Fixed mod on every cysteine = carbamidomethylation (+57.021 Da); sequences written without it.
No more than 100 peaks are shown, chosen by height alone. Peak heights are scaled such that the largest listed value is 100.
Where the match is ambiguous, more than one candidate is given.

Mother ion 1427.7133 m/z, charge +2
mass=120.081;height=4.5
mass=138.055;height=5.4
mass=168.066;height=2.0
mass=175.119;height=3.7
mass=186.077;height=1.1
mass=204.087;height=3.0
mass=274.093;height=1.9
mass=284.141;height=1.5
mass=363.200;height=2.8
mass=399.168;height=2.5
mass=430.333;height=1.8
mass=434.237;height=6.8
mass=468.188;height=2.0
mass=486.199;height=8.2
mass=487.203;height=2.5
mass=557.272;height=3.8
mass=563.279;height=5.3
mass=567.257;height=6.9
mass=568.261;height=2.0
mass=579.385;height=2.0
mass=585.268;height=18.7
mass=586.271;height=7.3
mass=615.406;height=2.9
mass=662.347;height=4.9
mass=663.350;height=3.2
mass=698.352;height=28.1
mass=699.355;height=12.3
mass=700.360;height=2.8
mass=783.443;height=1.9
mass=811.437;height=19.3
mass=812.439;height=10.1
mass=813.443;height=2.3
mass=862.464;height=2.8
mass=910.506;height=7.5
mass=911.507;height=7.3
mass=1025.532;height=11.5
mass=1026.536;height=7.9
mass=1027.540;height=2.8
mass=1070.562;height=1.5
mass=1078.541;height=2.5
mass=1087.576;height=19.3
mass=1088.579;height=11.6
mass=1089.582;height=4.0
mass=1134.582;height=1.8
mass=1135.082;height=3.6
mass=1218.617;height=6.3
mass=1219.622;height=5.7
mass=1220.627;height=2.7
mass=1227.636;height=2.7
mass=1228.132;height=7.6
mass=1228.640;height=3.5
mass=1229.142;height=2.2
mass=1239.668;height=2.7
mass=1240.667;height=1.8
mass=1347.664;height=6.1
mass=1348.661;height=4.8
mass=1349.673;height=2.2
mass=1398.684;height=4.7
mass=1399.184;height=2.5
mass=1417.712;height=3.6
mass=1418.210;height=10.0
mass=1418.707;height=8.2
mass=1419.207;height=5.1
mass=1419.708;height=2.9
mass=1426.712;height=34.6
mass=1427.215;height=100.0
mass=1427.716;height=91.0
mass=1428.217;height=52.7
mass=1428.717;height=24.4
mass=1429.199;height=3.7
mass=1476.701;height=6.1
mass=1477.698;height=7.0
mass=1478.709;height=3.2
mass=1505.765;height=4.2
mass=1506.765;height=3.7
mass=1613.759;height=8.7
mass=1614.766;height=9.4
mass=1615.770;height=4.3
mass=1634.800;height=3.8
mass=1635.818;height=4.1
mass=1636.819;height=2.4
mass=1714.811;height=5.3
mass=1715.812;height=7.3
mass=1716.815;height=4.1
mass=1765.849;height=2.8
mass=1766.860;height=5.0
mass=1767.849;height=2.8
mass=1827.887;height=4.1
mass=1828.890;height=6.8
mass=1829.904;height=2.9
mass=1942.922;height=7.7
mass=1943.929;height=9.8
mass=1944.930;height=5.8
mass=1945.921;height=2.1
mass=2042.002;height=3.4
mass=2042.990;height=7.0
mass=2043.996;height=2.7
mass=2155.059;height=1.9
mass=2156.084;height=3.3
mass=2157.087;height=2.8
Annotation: 175.119: y1+, 363.200: y3+, 434.237: y4+, 486.199: int. EMPQ, 487.203: int. EMPQ iso1, 563.279: y5+, 662.347: y6+, 663.350: y6+ iso1, 862.464: y8+, 1070.562: y10-NH3+, 1087.576: y10+, 1088.579: y10+ iso1, 1089.582: y10+ iso2, 1134.582: y20++, 1135.082: y20++ iso1, 1218.617: y11+, 1219.622: y11+ iso1, 1220.627: y11+ iso2, 1227.636: y22++, 1228.132: y22++ iso1, 1228.640: y22++ iso2, 1229.142: y22++ iso3, 1347.664: y12+, 1348.661: y12+ iso1, 1349.673: y12+ iso2, 1476.701: y13+, 1477.698: y13+ iso1, 1478.709: y13+ iso2, 1613.759: y14+, 1614.766: y14+ iso1, 1615.770: y14+ iso2, 1714.811: y15+, 1715.812: y15+ iso1, 1716.815: y15+ iso2, 1827.887: y16+, 1828.890: y16+ iso1, 1829.904: y16+ iso2, 1942.922: y17+, 1943.929: y17+ iso1, 1944.930: y17+ iso2, 1945.921: y17+ iso3, 2042.002: y18+, 2042.990: y18+ iso1, 2043.996: y18+ iso2, 2155.059: y19+
Leading candidate: [Acetyl]-WGDSVLLVDLTHEEMPQSIVEATSR
Match confidence: strong, 90%
Mods: acetylation on the N-terminus
Chemical formula: C124H196N32O43S
Precursor error: +9.3 ppm
Share of listed intensity explained: 29%
Protein match: Large ribosomal subunit protein uL4m (MRPL4, Q9BYD3)
Measured neutral mass: 2853.412 Da

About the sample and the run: Sample origin: Homo sapiens. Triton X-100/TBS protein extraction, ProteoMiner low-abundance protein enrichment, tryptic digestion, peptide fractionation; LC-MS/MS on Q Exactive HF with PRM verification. Sample details: material: bladder tissue; method: LC-MS/MS, Q Exactive HF. enzyme=trypsin. Method used for fragmentation: HCD.